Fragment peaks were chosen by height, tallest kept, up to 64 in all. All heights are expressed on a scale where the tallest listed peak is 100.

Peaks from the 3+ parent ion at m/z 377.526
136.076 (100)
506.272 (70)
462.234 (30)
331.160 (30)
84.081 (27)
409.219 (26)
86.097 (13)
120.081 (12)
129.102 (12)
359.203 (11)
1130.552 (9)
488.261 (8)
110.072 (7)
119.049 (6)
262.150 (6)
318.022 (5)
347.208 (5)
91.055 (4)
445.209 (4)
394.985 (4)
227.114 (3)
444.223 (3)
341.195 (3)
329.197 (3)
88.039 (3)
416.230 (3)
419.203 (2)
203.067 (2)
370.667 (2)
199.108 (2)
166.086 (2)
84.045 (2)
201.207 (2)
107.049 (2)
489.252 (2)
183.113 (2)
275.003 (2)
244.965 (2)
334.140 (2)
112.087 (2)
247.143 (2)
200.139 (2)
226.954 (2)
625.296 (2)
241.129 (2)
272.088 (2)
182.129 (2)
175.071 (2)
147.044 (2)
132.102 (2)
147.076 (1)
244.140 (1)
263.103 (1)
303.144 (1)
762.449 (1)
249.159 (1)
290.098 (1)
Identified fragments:
84.08 K-NH3 immonium
88.04 D immonium
112.09 R-NH3 immonium
120.08 F immonium
136.08 Y immonium
166.09 y1
182.13 b2-H2O
183.11 b2-NH3
200.14 b2
244.14 int(SR)
263.10 int(FD)
329.20 b3-H2O
334.14 int(AFD)
341.20 int(PSR)
347.21 b3
409.22 y3
444.22 b4-H2O
445.21 b4-NH3
462.23 b4
488.26 y4-H2O
506.27 y4
625.30 b5
Possible identities:
1) KAFDYPSRF (prob. 0.99)
Mods: none
Chemical formula: C54H75N13O14
Matched intensity: 67%

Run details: The analysed material came from Homo sapiens. Sample details: extract: MHC class I immunoprecipitated peptides. Prep note: protease digestion skipped. MS/MS acquired on orbitrap.